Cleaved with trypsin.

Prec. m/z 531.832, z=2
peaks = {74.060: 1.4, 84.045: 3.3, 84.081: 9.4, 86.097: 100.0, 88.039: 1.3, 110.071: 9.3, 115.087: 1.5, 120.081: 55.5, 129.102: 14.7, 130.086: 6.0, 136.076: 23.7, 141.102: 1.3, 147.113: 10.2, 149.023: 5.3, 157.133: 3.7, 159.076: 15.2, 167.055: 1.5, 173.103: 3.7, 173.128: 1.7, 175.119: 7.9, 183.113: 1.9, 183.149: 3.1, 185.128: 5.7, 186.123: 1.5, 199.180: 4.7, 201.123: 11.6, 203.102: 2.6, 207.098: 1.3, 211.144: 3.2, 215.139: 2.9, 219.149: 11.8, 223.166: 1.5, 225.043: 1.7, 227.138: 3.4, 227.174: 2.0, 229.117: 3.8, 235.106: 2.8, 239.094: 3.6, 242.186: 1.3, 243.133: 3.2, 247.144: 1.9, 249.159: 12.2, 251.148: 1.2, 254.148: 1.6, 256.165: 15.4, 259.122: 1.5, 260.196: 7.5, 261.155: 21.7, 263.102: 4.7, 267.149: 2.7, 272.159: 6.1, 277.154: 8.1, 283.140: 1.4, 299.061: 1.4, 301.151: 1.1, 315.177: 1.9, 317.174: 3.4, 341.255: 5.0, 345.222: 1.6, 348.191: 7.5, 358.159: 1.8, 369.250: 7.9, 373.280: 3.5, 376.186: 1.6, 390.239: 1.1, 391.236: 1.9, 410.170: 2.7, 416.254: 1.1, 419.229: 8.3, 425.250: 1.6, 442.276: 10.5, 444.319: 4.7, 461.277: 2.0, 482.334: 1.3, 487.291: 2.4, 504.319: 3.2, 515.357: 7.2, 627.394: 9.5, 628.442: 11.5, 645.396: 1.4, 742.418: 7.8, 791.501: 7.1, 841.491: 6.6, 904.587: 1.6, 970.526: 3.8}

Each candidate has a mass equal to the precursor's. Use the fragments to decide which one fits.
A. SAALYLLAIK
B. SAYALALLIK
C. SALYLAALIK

Option: C; peptide: SALYLAALIK.

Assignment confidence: 0.99
Marked peaks: 84.081 (immonium K-NH3) | 86.097 (immonium L/I) | 129.102 (y1-H2O) | 130.086 (y1-NH3) | 136.076 (immonium Y) | 147.113 (y1) | 159.076 (b2) | 242.186 (y2-H2O) | 254.148 (b3-H2O) | 256.165 (LAA internal) | 260.196 (y2) | 272.159 (b3) | 348.191 (ALY internal) | 369.250 (LAAL internal) | 373.280 (y3) | 390.239 (LYL internal) | 419.229 (YLAA internal) | 444.319 (y4) | 461.277 (ALYL internal) | 515.357 (y5) | 628.442 (y6) | 791.501 (y7) | 904.587 (y8)